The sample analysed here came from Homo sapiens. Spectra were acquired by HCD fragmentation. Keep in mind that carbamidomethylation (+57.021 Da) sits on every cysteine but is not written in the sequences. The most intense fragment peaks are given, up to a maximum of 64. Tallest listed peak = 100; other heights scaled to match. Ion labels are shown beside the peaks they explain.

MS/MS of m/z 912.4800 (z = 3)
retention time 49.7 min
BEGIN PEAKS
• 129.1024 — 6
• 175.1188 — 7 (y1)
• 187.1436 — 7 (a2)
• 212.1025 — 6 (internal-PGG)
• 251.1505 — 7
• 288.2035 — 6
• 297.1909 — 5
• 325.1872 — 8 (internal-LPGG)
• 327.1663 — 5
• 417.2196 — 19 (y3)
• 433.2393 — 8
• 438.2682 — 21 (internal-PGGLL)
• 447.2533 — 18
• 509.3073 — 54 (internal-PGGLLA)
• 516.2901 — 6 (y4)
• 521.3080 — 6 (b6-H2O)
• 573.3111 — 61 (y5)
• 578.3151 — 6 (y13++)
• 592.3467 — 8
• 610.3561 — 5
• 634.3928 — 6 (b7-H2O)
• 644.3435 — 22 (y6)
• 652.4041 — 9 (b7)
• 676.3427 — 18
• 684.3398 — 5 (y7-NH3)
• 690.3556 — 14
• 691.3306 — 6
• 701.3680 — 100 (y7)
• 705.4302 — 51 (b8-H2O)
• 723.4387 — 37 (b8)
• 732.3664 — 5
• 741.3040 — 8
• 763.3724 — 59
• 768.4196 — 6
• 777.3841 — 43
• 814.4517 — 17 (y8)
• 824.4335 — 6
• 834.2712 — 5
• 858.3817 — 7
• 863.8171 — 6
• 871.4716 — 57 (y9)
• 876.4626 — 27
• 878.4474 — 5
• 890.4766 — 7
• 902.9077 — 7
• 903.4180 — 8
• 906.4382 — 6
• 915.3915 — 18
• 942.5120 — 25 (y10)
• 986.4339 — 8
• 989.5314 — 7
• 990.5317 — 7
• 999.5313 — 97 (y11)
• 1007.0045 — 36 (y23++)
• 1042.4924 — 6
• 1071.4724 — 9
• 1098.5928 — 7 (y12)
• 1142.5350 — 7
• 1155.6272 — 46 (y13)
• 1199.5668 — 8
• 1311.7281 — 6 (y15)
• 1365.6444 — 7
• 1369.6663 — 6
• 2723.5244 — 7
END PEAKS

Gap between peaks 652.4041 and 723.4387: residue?
The spacing comes out at 71.0346. That corresponds to alanine (A), residue mass 71.0371.

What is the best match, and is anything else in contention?
TLPGGLLAPGGNSMASGVGVGAGLGAGVNQR, probability 99%